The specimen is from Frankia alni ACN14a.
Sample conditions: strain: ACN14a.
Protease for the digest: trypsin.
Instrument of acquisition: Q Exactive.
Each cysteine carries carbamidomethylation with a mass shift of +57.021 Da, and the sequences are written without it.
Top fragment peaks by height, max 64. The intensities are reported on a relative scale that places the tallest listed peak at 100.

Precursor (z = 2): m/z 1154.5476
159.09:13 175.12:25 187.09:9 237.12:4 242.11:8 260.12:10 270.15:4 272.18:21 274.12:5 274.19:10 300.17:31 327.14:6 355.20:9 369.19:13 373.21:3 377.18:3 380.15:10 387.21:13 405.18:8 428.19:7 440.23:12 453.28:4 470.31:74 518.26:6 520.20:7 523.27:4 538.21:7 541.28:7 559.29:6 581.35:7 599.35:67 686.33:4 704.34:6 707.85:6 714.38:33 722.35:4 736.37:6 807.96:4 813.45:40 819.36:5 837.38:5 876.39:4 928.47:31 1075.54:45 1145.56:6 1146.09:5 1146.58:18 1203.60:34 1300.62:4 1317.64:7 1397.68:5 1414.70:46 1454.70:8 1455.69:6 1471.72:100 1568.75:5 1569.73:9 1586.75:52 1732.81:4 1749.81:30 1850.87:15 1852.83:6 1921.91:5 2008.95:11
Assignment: LWSATYDGPNGAFDVDEPVVR
How sure: 99%
PTMs: none | Molecular formula: C104H150N26O34 | Mass error: -0.1 ppm | Share of listed intensity explained: 88% | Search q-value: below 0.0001 | From protein: Methyltransferase (FRAAL5015, Q0RFT6) | Residues the ladder does not order: L1-W2, P18-V19
Assignments:
y14+	1471.72
y4+	470.31
y5+	599.35
y15+	1586.75
y13+	1414.70
y9+	1075.54
y7+	813.45
y11+	1203.60
y6+	714.38
y8+	928.47
b2+	300.17
y16+	1749.81
y1+	175.12
a2+	272.18
y10+	1146.58
y17+	1850.87
immonium W	159.09
b3-H2O+	369.19
b3+	387.21
b4-H2O+	440.23
y19+	2008.95
y2+	274.19
int. TYD	380.15
int. SAT	260.12
y15-NH3+	1569.73
int. SAT-H2O	242.11
y14-NH3+	1454.70
y12+	1317.64
y5-H2O+	581.35
b5-H2O+	541.28
b6-H2O+	704.34
b5+	559.29
y14++	736.37
y13++	707.85
y18+	1921.91
y15-H2O+	1568.75
y13-NH3+	1397.68
b7+	837.38
int. WS	274.12
y4-NH3+	453.28
b6+	722.35
b8-H2O+	876.39
y12-NH3+	1300.62